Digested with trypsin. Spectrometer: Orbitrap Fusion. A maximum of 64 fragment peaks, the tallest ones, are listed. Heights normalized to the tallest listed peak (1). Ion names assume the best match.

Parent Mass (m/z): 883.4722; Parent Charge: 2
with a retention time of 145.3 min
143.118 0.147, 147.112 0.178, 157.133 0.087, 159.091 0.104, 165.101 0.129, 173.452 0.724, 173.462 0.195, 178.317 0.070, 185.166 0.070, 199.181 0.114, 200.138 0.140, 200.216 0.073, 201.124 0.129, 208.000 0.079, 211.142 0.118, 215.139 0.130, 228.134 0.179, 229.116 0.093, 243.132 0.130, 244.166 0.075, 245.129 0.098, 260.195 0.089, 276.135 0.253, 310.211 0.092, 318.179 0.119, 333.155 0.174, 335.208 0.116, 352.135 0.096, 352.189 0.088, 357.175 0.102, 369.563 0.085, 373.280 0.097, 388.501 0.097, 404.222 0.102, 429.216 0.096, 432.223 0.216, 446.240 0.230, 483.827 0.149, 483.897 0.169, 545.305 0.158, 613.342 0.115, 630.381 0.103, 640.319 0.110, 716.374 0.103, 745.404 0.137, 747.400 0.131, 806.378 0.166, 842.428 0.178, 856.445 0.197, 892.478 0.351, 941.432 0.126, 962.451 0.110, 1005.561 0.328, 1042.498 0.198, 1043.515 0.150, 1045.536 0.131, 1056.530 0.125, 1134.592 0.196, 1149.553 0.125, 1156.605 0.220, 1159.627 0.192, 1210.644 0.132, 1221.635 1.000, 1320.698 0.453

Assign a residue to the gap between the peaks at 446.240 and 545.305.
The gap is 99.065, which matches valine (V), residue mass 99.068.

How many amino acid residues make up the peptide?
15 residues in total.

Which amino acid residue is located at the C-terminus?
Lysine, symbol K.

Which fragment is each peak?
mz,ion
147.11,y1
260.20,y2
373.28,y3
630.38,y5
745.40,y6
892.48,y7
1005.56,y8
1134.59,y9
1221.64,y10
1320.70,y11
318.18,b3
446.24,b4
545.31,b5
716.37,y12-NH3^2+
429.22,b4-NH3
856.45,b8-H2O
143.12,a2
333.16,internal GFQ
432.22,internal GFQV

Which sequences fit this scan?
* IGFQVSELFDQELLK	very strong

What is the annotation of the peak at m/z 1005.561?
The ion y8 accounts for m/z 1005.561: the last 8 residues (LFDQELLK), charge 1+.

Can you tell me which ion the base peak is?
The ion observed at m/z 1221.635 is y10. It represents the last 10 residues (SELFDQELLK), charge 1+.

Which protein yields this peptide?
Adenylosuccinate synthetase (purA, A0A3E2VFR5, Enterocloster citroniae), residues 142 to 156.

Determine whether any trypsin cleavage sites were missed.
None were missed.